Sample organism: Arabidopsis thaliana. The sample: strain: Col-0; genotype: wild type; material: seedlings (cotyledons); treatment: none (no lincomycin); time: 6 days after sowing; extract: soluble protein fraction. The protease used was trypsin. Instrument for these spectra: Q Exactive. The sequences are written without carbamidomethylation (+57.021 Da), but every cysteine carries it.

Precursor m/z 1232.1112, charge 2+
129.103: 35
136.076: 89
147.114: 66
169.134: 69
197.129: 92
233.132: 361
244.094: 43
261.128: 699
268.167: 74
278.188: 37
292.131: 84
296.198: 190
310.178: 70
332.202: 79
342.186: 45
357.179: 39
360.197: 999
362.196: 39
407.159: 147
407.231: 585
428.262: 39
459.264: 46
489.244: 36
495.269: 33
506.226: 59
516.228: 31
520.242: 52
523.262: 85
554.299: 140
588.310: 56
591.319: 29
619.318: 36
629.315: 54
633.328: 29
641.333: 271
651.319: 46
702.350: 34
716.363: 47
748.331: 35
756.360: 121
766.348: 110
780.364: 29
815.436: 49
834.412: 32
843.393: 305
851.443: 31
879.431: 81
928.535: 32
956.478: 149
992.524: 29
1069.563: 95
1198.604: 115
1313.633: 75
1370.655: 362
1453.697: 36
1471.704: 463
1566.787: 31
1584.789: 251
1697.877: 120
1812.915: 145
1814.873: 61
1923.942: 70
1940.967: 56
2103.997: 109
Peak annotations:
- y1-H2O, 129.10
- immonium Y, 136.08
- y1, 147.11
- b2-CH4SO, 197.13
- a2, 233.13
- int QD, 244.09
- b2, 261.13
- int YQ, 292.13
- b3-CH4SO, 296.20
- y2, 310.18
- a3, 332.20
- b3-H2O, 342.19
- int QDL, 357.18
- b3, 360.20
- int YQD, 407.16
- y3, 407.23
- b4-CH4SO, 459.26
- a4, 495.27
- int VYQD, 506.23
- int YQDL, 520.24
- b4, 523.26
- y4, 554.30
- y5, 641.33
- b5, 651.32
- b6-CH4SO, 702.35
- b6-H2O, 748.33
- y6, 756.36
- b6, 766.35
- b7-CH4SO, 815.44
- y7, 843.39
- a7, 851.44
- b7, 879.43
- y8, 956.48
- b8, 992.52
- y9, 1069.56
- y10, 1198.60
- y11, 1313.63
- y12, 1370.66
- y13-H2O, 1453.70
- y13, 1471.70
- y14-H2O, 1566.79
- y14, 1584.79
- y15, 1697.88
- y16, 1812.92
- y17-NH3, 1923.94
- y17, 1940.97
Best match: M[+15.9949]LVYQDLLTGDELLSDSFPYK (99%)
Mods: oxidation on M1; Elemental formula: C112H171N23O37S; Monoisotopic mass: 2462.1927 Da; Cleavages seen: 19 of 20; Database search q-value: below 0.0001; Precursor neutral mass: 2462.208 Da